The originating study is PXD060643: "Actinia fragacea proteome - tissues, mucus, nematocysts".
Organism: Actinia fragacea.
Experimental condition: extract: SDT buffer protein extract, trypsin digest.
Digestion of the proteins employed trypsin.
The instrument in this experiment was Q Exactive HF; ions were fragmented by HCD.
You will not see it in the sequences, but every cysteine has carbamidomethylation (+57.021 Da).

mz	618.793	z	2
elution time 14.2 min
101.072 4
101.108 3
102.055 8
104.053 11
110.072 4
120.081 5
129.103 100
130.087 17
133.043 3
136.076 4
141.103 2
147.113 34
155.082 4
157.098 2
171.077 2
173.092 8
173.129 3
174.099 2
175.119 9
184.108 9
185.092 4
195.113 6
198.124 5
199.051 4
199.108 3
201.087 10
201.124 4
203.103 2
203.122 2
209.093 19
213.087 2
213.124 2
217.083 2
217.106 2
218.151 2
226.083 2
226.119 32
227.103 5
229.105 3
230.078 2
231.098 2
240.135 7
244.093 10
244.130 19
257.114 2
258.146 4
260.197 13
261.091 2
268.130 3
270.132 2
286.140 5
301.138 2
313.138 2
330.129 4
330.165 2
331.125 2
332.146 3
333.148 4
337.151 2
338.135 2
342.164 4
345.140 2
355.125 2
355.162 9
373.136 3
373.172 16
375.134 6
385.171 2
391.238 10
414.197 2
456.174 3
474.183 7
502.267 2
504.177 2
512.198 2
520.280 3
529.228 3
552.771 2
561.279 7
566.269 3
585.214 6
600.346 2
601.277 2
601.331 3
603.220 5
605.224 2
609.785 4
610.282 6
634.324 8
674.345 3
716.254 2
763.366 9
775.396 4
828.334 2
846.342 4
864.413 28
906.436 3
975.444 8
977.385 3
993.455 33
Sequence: DKETENEMLK
Certainty: 99%
Mods: none
Molecular formula: C50H85N13O21S
Calculated mass: 1235.5704 Da
Matched intensity: 68%
Bonds covered: 9 of 9
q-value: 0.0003
Protein: Major antigen-like (LOC116302485, A0A6P8ILG1)
Location: 131-140
Specificity: one end was not made by the enzyme
Stretches of unproven order: none
Fragment matches: y1 at 147.11, y2 at 260.20, y3 at 391.24, y4 at 520.28, y5 at 634.32, y6 at 763.37, y7 at 864.41, y8 at 993.46, y9^2 at 561.28, b2 at 244.13, b3 at 373.17, b7 at 846.34, b8 at 977.39, y1-H2O at 129.10, y1-NH3 at 130.09, y4-H2O at 502.27, y8-H2O at 975.44, y9-NH3^2 at 552.77, b2-H2O at 226.12, b2-NH3 at 227.10, b3-H2O at 355.16, b7-H2O at 828.33, prec-H2O^2 at 609.79, prec-NH3^2 at 610.28, internal ET-CO at 203.10, internal ET-H2O at 213.09, internal EN-H2O at 226.08, internal ET at 231.10, internal KE-H2O at 240.14, internal EN at 244.09, internal KE at 258.15, internal EM at 261.09, internal TEN at 345.14, internal ENE-H2O at 355.13, internal ENE at 373.14, internal NEM at 375.13, internal ETEN at 474.18, internal ENEM at 504.18, Imm-K at 101.11, Imm-E at 102.06, Imm-M at 104.05